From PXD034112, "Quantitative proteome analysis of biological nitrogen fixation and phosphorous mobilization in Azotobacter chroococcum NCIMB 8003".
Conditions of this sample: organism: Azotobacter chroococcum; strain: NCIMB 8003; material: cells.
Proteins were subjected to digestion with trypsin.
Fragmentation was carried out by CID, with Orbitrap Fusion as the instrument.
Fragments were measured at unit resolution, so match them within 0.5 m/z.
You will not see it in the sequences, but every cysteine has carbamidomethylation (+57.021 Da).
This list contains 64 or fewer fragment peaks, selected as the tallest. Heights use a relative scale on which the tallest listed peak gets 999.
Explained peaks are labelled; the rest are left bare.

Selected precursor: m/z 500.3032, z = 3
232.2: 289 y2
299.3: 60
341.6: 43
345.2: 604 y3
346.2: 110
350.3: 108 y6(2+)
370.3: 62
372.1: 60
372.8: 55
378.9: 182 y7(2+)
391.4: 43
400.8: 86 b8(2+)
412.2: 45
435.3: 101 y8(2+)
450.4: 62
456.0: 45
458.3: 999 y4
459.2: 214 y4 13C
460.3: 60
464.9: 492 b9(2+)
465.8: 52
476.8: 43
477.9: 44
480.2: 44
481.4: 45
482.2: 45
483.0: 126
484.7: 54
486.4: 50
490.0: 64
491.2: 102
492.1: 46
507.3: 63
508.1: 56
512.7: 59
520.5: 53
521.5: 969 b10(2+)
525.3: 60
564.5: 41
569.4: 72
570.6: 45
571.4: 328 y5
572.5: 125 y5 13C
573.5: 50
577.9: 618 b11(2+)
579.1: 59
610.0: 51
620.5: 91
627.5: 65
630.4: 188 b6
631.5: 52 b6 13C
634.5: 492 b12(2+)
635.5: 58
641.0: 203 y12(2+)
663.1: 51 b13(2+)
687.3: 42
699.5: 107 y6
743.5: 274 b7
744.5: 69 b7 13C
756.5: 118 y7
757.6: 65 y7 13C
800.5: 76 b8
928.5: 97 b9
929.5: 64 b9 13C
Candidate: AFKDPAIGQLLLGR - 0.99
Mods: none
Theoretical neutral mass: 1497.8667 Da
Error: +14.0 ppm
Intensity explained: 76%
Cleavages seen: 9 of 13
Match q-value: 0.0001
Precursor neutral mass: 1497.888 Da
Order not shown by the fragments: A1-F2, K3-A6